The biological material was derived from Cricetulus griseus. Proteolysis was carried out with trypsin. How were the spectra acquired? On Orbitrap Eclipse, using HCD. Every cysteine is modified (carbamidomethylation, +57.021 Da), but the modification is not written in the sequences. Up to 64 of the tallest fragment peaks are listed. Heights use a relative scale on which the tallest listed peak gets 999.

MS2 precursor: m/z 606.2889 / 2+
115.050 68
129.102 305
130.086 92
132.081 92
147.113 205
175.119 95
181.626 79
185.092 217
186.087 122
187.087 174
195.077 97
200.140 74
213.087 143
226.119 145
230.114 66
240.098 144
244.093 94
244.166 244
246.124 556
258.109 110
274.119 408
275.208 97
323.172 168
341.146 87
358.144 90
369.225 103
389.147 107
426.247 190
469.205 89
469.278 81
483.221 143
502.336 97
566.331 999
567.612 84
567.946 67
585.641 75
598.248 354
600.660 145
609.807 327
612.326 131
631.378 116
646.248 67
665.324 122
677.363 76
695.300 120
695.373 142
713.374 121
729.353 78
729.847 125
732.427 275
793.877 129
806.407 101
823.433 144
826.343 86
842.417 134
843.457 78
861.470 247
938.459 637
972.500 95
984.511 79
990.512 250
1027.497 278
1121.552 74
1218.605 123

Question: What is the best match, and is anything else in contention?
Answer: SWDQEPPQPK
Confidence: very high, 99%

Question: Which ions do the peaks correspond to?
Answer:
y5	566.331
y8	938.459
a2	246.124
b2	274.119
y1-H2O	129.102
y2	244.166
y1	147.113
int(PPQ)	323.172
y7	823.433
y6	695.373
b3	389.147
y7-NH3	806.407
y1-NH3	130.086
y4	469.278
y6-H2O	677.363
b5	646.248
Probable second peptide in the scan: DPQQEPMEETENLKK (3+, m/z 605.95): b2 213.087, y2 275.208, b3 341.146, b4 469.205, y4 502.336, b5 598.248, y5 631.378, b6 695.300, y6 732.427, b7 826.343, y7 861.470, y8 990.512, y9 1121.552, y10 1218.605